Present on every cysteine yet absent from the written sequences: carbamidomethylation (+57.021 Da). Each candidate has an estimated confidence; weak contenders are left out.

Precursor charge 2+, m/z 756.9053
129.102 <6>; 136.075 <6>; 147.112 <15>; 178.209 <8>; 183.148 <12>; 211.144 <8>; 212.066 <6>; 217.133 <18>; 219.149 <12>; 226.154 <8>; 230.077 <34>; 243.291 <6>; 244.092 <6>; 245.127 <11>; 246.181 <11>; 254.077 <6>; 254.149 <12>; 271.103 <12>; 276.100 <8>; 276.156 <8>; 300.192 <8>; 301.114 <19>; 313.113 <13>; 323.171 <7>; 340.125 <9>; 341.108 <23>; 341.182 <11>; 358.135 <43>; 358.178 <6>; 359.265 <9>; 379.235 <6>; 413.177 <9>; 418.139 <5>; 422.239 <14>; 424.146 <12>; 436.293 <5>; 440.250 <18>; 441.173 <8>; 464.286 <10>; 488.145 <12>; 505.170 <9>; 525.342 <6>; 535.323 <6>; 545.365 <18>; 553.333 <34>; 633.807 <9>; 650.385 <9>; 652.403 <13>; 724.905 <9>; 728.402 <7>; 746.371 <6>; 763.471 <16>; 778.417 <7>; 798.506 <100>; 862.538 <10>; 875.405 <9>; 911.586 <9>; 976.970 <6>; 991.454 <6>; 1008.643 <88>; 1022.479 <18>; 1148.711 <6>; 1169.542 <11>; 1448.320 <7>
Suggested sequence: DNAGM[Oxidation]PLPGVSVLVK
Match probability: 99%
Monoisotopic mass: 1511.8018 Da; Mass error: -3.8 ppm; Intensity explained: 63%; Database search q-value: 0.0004; Protein: SusC-like TonB-dependent receptor (Fjoh_0403, A5FMY7); Location: 33-47; Protein's organism: Flavobacterium johnsoniae; Measured neutral mass: 1511.796 Da; Peptide ends: one end was not made by the enzyme; Order not shown by the fragments: D1-N2, P8-V10, S11-V12
Assigned peaks:
129.102: y1-H2O
147.112: y1
183.148: internal-PL-CO
211.144: internal-PL
212.066: b2-H2O
230.077: b2
246.181: y2
254.149: internal-PGV
276.100: internal-AGM[Oxidation]
300.192: internal-SVL
301.114: b3
340.125: b4-H2O
341.108: b4-NH3
341.182: internal-PGVS
358.135: b4
358.178: internal-M[Oxidation]PL
359.265: y3
440.250: internal-PGVSV
441.173: b5-CH4SO
464.286: internal-PLPGV
488.145: b5-NH3
505.170: b5
545.365: y5
553.333: internal-PGVSVL
724.905: precursor-CH4SO++
798.506: y8
911.586: y9
1008.643: y10

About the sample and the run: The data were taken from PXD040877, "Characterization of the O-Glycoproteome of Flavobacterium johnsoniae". Taxon: Flavobacterium johnsoniae UW101. Sample details: strain: UW101; extract: SDS-PAGE gel bands, trypsin digest. The proteins had been digested by trypsin. Analysis was carried out on Orbitrap Fusion Lumos.